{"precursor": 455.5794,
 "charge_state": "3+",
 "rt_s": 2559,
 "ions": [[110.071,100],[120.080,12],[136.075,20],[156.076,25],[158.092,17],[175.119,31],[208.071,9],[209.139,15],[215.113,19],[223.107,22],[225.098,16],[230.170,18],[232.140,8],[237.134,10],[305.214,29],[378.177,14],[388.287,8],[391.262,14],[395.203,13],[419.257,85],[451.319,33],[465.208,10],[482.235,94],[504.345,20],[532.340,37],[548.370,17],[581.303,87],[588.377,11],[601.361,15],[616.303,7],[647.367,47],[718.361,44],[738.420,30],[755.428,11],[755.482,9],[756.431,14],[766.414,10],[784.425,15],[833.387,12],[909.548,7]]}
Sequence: [+304.2071]-NLN[+0.9840]HVSYGR
Probability correct: 99%
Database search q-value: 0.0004 | Species: Mus musculus | Measured neutral mass: 1363.716 Da | Residues the ladder does not order: none
Fragment ions:
110.07  Imm-H
136.08  Imm-Y
158.09  y1-NH3
175.12  y1
209.14  HV-CO internal
215.11  y2-NH3
232.14  y2
237.13  HV internal
305.21  intact tag
378.18  y3-NH3
391.26  a1
395.20  y3
419.26  b1
465.21  y4-NH3
482.24  y4
504.35  a2
532.34  b2
581.30  y5
647.37  b3
718.36  y6
756.43  a4
766.41  b4-H2O
784.43  b4
833.39  y7

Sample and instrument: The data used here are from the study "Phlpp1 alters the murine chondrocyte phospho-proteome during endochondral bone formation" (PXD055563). Sample species: Mus musculus. The sample: material: chondrocytes; extract: total protein (unenriched); fraction: 10. The protein sample was treated with trypsin for digestion. MS/MS acquired on Orbitrap Fusion Lumos.